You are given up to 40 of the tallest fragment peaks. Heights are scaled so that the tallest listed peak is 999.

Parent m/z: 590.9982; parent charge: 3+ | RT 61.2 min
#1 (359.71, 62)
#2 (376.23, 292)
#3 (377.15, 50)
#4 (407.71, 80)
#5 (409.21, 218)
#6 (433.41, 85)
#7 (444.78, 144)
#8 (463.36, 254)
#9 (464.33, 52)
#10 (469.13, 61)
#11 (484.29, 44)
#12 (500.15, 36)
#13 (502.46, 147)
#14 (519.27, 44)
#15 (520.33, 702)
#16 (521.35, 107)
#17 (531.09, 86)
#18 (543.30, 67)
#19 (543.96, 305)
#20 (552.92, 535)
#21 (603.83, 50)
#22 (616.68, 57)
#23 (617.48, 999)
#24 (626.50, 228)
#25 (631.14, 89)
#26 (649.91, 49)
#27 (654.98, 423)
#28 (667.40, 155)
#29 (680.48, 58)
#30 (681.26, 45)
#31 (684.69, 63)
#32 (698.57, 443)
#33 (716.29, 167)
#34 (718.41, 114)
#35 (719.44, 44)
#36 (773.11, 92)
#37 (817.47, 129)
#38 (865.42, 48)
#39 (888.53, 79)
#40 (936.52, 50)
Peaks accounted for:
* 376.23 = y1 +K[TMT6plex]
* 463.36 = y2 +S
* 520.33 = y3 +G
* 667.40 = y4 +F
* 718.41 = b5
* 817.47 = b6 +V
* 409.21 = b6 2+
* 888.53 = b7 +A
* 444.78 = b7 2+
* 502.46 = b8 2+ +D
* 552.92 = b9 2+ +T
* 626.50 = b10 2+ +F
* 654.98 = b11 2+ +G
* 698.57 = b12 2+ +S
* 865.42 = y6-H2O
* 433.41 = y6-H2O 2+
* 936.52 = y7-H2O
* 543.96 = b9-H2O 2+
* 617.48 = b10-H2O 2+
* 543.30 = a4
* 377.15 = y1 isotope
* 464.33 = y2 isotope
* 521.35 = y3 isotope
* 719.44 = b5 isotope
Hits:
  [TMT6plex]-AAAQFVADTFGSK[TMT6plex] | 99%
Modifications: a TMT 6/10/11-plex tag on the N-terminus and a TMT 6/10/11-plex tag on K13; Calculated monoisotopic mass: 1769.9718 Da; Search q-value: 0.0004; Stretches of unproven order: A1-F5

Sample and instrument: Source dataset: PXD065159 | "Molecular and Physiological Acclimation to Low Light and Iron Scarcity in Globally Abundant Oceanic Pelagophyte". The sample was sourced from Pelagomonas calceolata. Recorded for this sample: strain: CCMP1756; material: cells; medium: Aquil synthetic seawater; mixed conditions: iron replete, deplete and resupply at high and low light, day and night, plus pooled reference; fraction: 9. Digestion enzyme: trypsin. Which instrument and fragmentation? LTQ Orbitrap Velos and CID. Fragments were measured at unit resolution, so match them within 0.5 m/z.